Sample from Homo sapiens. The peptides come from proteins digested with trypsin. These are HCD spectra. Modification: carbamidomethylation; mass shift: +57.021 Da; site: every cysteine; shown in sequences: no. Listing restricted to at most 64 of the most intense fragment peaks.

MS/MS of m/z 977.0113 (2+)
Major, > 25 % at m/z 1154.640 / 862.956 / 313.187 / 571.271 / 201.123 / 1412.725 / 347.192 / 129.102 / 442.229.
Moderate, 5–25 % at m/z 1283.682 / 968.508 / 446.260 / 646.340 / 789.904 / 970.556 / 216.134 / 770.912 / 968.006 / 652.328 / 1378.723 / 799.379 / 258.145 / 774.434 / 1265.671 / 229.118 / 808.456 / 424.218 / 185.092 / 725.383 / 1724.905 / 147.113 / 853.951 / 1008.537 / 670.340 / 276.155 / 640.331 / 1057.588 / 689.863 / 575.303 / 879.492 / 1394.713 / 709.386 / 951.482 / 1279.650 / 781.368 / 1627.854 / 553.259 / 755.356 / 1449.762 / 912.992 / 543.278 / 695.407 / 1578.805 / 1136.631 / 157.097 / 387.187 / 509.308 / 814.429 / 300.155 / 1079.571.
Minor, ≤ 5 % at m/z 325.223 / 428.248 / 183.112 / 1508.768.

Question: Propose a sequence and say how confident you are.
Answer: EVPSKEEPSPVKAEVAEK
Estimated confidence: very strong, 99%
Alternative assignments: n/a

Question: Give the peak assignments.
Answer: y1 = 147.113, y2 = 276.155, y3 = 347.192, y4 = 446.260, y5 = 575.303, y6 = 646.340, y7 = 774.434, y9 = 970.556, y10 = 1057.588, y11 = 1154.640, y12 = 1283.682, y13 = 1412.725, y14(2+) = 770.912, y15 = 1627.854, y15(2+) = 814.429, y16 = 1724.905, y16(2+) = 862.956, b2 = 229.118, b6 = 670.340, b7 = 799.379, b13 = 1378.723, b13(2+) = 689.863, y1-18 = 129.102, y2-18 = 258.145, y4-18 = 428.248, y11-18 = 1136.631, y12-18 = 1265.671, y13-18 = 1394.713, y16-18(2+) = 853.951, b6-18 = 652.328, b7-18 = 781.368, a2 = 201.123, parent-18(2+) = 968.006, int. PS-28 = 157.097, int. PS = 185.092, int. SK = 216.134, int. AEV = 300.155, int. PSK = 313.187, int. PVK = 325.223, int. KEE = 387.187, int. PSKE = 442.229, int. PSPVK = 509.308, int. PSKEE = 571.271, parent-18(2+) M+1 = 968.508

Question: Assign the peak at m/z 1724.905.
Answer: That's y16 at m/z 1724.905, in other words the last 16 residues (PSKEEPSPVKAEVAEK), charge 1+.